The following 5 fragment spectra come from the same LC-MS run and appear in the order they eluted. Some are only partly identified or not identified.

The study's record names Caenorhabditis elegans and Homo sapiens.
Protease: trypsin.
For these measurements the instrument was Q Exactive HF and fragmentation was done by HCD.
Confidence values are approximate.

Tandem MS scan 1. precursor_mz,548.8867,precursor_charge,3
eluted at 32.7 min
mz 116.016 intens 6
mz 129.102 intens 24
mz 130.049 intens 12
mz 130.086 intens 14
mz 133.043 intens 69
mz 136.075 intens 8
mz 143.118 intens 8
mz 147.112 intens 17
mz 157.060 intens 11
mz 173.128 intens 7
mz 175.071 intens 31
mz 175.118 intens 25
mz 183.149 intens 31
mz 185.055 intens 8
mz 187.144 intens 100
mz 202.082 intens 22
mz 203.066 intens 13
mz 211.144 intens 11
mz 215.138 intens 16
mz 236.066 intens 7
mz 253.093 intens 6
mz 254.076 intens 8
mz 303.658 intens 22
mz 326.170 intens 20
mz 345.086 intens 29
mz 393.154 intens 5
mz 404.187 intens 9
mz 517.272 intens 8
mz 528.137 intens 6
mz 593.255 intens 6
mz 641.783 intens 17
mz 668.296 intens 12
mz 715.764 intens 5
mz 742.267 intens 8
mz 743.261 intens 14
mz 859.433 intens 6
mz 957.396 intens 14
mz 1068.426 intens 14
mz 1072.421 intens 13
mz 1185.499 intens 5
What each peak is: 133.04 (Imm-C(cam)), 175.07 (a2), 345.09 (b3-H2O), 129.10 (y1-H2O), 147.11 (y1), 641.78 (y10 2+), 130.09 (y1-NH3), 203.07 (b2), 136.08 (Imm-Y), 185.06 (b2-H2O), 593.26 (y9 2+), 1185.50 (y9)
Top hit: DSC[+57.0215]PEQYMC[+57.0215]QQAK
Posterior probability: 85%
Matched intensity: 36% | Order not fixed by the main ion series: D1-S2, E5-A12

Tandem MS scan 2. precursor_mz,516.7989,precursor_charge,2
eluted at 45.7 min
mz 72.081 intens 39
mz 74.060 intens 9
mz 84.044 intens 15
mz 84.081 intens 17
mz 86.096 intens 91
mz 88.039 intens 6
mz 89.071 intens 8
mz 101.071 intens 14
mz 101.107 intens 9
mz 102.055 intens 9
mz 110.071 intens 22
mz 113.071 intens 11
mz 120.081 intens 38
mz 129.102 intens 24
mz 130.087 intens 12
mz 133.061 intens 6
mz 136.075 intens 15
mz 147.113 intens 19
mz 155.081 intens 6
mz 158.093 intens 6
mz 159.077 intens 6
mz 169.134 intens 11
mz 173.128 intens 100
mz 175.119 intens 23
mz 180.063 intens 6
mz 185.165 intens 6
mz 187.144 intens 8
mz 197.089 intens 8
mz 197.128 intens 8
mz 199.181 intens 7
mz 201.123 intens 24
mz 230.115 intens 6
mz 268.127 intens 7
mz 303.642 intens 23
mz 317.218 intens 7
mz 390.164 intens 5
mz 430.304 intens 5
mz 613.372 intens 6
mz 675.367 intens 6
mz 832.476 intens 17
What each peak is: 173.13 (a2), 86.10 (Imm-L/I), 72.08 (Imm-V), 129.10 (y1-H2O), 201.12 (b2), 147.11 (y1), 832.48 (y8), 84.08 (Imm-K-NH3), 84.04 (Imm-E-H2O), 130.09 (y1-NH3), 102.06 (Imm-E), 101.11 (Imm-K), 74.06 (a1), 317.22 (y3), 430.30 (y4)
Top hit: TVSESVIAVK
Posterior probability: 75%

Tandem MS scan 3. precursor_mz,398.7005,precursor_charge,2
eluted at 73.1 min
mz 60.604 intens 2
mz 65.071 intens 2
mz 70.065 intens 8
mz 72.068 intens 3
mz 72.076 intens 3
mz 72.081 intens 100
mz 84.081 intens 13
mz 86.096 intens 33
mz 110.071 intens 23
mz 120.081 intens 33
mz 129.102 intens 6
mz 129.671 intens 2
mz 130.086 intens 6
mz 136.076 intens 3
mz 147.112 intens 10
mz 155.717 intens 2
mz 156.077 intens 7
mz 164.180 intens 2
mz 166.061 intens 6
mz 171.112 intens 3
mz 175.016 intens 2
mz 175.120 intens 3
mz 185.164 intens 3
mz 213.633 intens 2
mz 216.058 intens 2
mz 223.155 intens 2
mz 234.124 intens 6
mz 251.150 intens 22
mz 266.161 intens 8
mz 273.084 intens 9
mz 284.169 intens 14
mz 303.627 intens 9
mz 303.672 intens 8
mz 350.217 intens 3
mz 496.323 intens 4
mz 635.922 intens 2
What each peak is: no assignments
Top hit: unassigned

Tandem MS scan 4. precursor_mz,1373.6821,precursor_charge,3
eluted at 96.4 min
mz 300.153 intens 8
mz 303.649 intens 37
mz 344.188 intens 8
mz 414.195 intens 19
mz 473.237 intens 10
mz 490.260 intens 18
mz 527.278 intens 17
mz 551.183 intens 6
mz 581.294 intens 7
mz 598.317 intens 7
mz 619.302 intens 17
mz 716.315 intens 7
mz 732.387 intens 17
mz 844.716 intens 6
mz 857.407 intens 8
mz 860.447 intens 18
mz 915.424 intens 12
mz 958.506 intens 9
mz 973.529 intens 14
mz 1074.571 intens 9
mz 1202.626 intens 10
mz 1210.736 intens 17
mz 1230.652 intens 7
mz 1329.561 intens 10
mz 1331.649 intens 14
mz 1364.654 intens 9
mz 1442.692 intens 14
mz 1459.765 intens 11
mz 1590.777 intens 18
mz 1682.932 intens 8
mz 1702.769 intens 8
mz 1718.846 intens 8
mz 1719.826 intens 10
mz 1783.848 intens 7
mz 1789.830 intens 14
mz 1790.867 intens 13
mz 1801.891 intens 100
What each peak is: no assignments
Top hit: no confident match

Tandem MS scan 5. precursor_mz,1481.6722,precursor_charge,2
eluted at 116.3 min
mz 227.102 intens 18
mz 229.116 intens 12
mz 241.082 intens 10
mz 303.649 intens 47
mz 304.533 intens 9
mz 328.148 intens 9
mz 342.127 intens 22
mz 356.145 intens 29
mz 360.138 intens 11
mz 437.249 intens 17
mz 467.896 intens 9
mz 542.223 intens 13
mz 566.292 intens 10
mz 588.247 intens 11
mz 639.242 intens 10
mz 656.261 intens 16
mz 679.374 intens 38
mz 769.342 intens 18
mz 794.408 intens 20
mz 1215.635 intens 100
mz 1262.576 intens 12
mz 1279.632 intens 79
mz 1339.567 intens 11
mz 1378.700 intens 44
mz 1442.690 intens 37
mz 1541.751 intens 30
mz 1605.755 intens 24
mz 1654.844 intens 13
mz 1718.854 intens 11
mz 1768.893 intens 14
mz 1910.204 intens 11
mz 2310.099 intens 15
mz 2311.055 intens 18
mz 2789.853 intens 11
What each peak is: no assignments
Top hit: no confident match